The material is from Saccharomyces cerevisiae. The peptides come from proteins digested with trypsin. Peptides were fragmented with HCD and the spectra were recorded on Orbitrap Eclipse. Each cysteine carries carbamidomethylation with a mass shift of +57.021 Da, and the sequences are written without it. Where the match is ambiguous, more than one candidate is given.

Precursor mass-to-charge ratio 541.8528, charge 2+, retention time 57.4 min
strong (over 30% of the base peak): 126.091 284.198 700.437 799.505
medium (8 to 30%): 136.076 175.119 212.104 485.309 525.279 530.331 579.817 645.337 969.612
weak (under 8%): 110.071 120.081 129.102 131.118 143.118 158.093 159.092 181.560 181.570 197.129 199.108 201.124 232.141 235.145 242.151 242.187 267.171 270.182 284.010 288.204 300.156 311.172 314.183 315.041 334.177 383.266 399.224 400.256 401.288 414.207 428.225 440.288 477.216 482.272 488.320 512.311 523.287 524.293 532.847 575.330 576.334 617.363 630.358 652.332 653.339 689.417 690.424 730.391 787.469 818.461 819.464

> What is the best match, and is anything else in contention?
* LK(+42.01)VK(+42.01)EILR [90%]

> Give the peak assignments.
126.09 (K(ac)-NH3 immonium); 143.12 (K(ac) immonium); 158.09 (y1-NH3); 175.12 (y1); 242.19 (internal K(+42.01)V-CO); 267.17 (b2-NH3); 270.18 (internal K(+42.01)V); 284.20 (b2); 288.20 (y2); 300.16 (internal K(+42.01)E); 383.27 (b3); 399.22 (internal VK(+42.01)E); 400.26 (y6(2+)); 401.29 (y3); 440.29 (internal K(+42.01)VK(+42.01)); 485.31 (y7(2+)); 512.31 (internal VK(+42.01)EI); 530.33 (y4); 532.85 (parent-H2O(2+)); 700.44 (y5); 799.51 (y6); 969.61 (y7)

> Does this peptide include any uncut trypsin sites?
No missed sites.

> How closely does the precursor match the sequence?
Expected m/z 541.8502; deviation +4.7 ppm.